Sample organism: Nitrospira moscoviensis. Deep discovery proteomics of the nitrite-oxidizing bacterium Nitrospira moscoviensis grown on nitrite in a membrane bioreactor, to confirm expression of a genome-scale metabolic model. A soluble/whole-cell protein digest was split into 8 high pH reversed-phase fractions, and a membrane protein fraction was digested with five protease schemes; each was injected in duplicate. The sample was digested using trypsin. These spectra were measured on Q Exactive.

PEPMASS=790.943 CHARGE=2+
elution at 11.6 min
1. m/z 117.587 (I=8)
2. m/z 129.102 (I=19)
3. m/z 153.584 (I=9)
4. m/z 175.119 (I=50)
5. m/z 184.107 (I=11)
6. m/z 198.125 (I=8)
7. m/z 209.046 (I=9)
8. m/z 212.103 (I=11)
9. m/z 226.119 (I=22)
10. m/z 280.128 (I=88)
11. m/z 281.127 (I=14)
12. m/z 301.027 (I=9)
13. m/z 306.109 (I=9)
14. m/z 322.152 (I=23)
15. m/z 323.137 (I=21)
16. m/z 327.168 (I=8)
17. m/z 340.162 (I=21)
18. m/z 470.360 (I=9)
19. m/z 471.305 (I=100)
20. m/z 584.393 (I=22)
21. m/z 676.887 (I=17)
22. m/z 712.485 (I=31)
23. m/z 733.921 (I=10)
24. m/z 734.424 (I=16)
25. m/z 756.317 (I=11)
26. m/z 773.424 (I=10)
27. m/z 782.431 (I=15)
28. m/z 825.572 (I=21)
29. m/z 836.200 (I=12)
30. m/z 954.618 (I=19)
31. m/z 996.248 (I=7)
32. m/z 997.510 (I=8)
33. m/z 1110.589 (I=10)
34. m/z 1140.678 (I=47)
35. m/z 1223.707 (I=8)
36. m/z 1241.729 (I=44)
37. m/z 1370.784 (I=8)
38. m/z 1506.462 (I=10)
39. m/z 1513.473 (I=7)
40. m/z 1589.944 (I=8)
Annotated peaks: y_4 471.31 | y_1 175.12 | y_10 1140.68 | y_11 1241.73 | y_6 712.49 | b_3-H2O 322.15 | y_5 584.39 | int PQ 226.12 | b_3-NH3 323.14 | y_7 825.57 | b_3 340.16 | y_8 954.62 | y_12-NH3++ 676.89 | y_13++ iso1 734.42 | precursor-NH3++ 782.43 | b_2 212.10 | a_2 184.11 | b_7 756.32 | y_13++ 733.92 | b_10 1110.59 | int PQT 327.17 | b_9 997.51 | int PQ-CO 198.13 | y_11-H2O 1223.71
First choice: NPQTGEEIKIPAKR
ID confidence: 99%
Modified residues: none
Molecular formula: C68H117N21O22
Bond coverage: 10 of 13
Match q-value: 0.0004
Protein match: Viral histone-like protein (hupB, A0A0K2GIF8)
Position in protein: 64-77
Neutral mass: 1579.871 Da
Residues the ladder does not order: G5-E6, P11-K13